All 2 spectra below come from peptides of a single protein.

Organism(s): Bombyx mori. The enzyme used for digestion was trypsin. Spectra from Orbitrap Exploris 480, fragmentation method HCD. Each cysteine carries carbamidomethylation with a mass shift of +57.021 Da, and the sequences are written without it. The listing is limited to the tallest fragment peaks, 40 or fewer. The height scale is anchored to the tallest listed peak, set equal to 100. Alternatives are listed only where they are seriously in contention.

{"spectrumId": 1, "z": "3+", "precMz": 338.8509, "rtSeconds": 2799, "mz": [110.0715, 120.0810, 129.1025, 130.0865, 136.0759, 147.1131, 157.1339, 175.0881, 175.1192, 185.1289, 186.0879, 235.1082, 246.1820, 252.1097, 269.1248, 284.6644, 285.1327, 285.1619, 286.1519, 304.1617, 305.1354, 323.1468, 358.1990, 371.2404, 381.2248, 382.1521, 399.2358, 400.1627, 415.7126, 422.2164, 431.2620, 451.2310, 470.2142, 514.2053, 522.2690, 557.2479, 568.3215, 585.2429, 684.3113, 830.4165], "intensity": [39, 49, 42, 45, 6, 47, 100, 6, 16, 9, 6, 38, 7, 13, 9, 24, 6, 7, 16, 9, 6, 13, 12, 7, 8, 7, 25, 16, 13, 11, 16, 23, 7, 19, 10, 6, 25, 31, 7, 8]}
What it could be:
* AIDFHNAVK (very strong)
Labelled peaks:
110.07	imm. H
120.08	imm. F
129.10	y1-H2O
130.09	y1-NH3
147.11	y1
157.13	a2
185.13	b2
186.09	internal NA
246.18	y2
252.11	internal HN
284.66	y5++
285.13	internal FH
323.15	internal HNA
358.20	y6++
400.16	internal DFH
415.71	y7++
422.22	internal HNAV
431.26	y4
470.21	internal FHNA
514.21	internal DFHN
568.32	y5
830.42	y7

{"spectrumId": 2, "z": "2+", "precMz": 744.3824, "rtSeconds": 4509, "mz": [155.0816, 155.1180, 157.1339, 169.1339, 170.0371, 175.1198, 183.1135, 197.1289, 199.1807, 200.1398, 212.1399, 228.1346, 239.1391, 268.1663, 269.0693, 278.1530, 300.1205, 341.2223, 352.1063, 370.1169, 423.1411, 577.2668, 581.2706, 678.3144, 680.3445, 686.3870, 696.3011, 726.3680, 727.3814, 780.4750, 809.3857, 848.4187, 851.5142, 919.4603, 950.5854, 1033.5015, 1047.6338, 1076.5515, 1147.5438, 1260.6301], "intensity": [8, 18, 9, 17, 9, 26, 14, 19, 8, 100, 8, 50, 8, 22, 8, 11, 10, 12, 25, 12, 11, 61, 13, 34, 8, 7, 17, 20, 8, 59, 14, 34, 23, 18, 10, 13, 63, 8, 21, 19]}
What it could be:
* NILNNAGITPSDMK (very strong)
Labelled peaks:
200.14	a2
228.13	b2
278.15	y2
300.12	internal PSD
341.22	b3
577.27	y5
678.31	y6
680.34	b7-NH3
848.42	y8
919.46	y9
1033.50	y10
1147.54	y11
1260.63	y12

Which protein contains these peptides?
Uncharacterized protein (A0A8R2AJ32).

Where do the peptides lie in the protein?
NILNNAGITPSDMK (153-166), AIDFHNAVK (170-178).

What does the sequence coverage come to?
23/262 residues (9%).